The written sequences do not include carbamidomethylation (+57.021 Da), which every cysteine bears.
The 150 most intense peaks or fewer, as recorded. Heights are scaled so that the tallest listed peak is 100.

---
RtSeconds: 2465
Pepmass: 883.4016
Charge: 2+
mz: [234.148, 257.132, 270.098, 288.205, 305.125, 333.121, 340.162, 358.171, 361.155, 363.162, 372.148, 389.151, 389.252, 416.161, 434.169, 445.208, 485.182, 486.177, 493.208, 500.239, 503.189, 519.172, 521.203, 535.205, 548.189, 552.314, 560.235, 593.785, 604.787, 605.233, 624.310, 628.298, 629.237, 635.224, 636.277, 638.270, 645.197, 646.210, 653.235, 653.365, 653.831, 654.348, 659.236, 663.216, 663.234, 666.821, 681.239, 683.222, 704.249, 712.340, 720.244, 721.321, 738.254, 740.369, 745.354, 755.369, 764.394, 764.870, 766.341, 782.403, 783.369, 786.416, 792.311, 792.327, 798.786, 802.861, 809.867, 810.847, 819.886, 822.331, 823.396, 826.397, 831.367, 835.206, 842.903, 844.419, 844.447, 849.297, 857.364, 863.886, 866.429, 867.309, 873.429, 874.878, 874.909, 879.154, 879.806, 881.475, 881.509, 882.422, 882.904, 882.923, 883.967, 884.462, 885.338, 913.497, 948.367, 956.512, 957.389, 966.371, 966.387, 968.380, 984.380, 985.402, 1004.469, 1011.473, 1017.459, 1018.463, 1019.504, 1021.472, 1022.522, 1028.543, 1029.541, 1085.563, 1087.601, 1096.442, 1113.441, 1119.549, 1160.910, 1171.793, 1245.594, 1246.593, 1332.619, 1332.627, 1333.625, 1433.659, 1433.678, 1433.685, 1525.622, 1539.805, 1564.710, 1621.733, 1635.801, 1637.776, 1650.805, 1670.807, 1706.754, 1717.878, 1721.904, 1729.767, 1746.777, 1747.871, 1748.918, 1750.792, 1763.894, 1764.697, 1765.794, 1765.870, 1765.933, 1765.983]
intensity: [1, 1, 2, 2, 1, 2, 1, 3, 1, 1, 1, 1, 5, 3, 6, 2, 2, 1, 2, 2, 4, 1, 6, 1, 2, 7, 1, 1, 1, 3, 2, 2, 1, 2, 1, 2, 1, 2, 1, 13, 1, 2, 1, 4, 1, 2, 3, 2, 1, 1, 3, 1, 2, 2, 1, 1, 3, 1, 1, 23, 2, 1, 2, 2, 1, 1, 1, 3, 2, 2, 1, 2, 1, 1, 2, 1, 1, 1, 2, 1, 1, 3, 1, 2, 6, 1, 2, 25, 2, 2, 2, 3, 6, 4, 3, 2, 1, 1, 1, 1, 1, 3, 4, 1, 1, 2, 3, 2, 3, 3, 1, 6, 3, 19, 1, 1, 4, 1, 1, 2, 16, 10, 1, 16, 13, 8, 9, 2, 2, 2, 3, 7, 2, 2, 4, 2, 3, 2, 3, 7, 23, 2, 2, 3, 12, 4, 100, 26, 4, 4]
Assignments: 1765.794: parent, 881.475: y7, 782.403: y6, 1085.563: y9, 1245.594: y10, 1332.627: y11, 1333.625: y11 isotope, 653.365: y5, 1246.593: y10 isotope, 1433.678: y12, 1621.733: y14, 552.314: y4, 434.169: b5, 521.203: b6, 1028.543: y8, 389.252: y3, 503.189: b6-H2O, 984.380: b10, 1113.441: b11, 663.216: b7-H2O, 681.239: b7, 1029.541: y8 isotope, 1564.710: y13, 720.244: b8-H2O, 416.161: b5-H2O, 885.338: b9, 867.309: b9-H2O, 764.394: y6-H2O, 738.254: b8, 874.878: parent-NH3++, 666.821: y11++, 288.205: y2, 333.121: b4, 493.208: a6, 653.235: a7, 966.387: b10-H2O, 802.861: y14-NH3++
Plausible peptides: {"GSGMTSCGFVETYTIR": 0.99}
Calculated mass: 1764.7811 Da; Bond coverage: 13 of 15; Protein match: Uncharacterized protein (D1632_12735, A0A3M7L8Y0); Protein positions: 147-162; Protein's organism: Chryseobacterium nematophagum; Measured neutral mass: 1764.789 Da; Residues the ladder does not order: G1-S2, I15-R16

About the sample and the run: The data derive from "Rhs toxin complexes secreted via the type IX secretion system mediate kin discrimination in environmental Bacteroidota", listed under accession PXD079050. The sample analysed here came from Chryseobacterium nematophagum. Peptides were generated by digestion with trypsin. Tandem mass spectra were obtained on timsTOF HT.